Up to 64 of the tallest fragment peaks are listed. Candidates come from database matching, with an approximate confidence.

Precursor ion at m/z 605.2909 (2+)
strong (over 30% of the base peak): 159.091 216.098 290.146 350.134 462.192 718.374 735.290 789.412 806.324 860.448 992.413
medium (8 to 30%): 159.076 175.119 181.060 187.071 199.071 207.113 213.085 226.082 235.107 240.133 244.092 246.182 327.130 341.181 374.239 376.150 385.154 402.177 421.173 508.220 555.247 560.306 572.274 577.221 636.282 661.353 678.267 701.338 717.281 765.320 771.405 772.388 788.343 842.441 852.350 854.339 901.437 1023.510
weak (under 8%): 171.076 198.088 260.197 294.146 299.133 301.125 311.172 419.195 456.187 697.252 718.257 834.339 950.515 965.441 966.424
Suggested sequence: GEYAAGTGENLK
Match probability: 99%
Competing matches: none close
Calculated mass: 1208.5673 Da
Matched intensity: 39%
Bond coverage: 8 of 11
Protein's organism: Aquifex aeolicus
Termini: one end was not made by the enzyme
Residues the ladder does not order: G1-E2, G8-E9, L11-K12
Peak annotations:
a2 159.076
b2 187.071
int(GTG-H2O) 198.088
int(GTG) 216.098
y2 260.197
b3 350.134
y3 374.239
b4 421.173
y5 560.306
y6 661.353
y7 718.374
y8-H2O 771.405
y8-NH3 772.388
y8 789.412
y9-H2O 842.441
y9 860.448
y10 1023.510

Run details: The sample derives from Aquifex aeolicus. Experimental condition: strain: VF5; material: cells; medium: SME mineral medium with thiosulfate under H2/CO2; time: late exponential phase; extract: total protein extract (5% SDS), S-Trap digestion. The digest was prepared with trypsin. Acquired on Q Exactive with HCD.